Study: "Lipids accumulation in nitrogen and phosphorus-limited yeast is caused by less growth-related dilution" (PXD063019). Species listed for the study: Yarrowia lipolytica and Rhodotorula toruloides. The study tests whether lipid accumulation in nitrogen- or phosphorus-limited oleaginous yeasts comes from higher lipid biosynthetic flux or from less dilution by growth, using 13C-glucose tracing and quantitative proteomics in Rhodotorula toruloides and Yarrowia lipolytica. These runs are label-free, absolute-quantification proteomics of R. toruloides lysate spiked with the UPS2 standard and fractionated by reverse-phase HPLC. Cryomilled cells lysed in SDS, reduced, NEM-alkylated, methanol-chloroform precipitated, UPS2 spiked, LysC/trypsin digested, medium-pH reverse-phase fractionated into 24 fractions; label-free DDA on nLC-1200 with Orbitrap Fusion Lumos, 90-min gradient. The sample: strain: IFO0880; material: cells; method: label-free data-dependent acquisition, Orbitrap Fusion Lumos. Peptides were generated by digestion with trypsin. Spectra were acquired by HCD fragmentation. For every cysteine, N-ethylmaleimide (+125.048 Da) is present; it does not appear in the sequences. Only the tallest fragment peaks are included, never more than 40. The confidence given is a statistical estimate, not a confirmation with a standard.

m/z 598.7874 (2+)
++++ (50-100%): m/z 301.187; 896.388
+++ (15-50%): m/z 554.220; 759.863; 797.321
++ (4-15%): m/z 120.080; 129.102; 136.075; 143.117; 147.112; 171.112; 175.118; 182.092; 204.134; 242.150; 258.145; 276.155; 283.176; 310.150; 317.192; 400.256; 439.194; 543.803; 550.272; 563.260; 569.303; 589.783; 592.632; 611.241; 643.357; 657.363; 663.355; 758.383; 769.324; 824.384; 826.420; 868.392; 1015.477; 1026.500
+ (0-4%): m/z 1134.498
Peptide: QAQE(-h2o)DGWVPGK, probability 45%; else something else, probability 55%
Observed mass: 1195.560 Da
Ions assigned: y1 (147.112), y2 (204.134), y3 (301.187), y4 (400.256), y6 (643.357), y7 (758.383), b4 (439.194), b5 (554.220), b6 (611.241), b7 (797.321), b8 (896.388), y1-H2O (129.102), y3-H2O (283.176), y5-NH3 (569.303), b2-H2O (182.092), b3-H2O (310.150), a7 (769.324), a8 (868.392), p-H2O 2+ (589.783)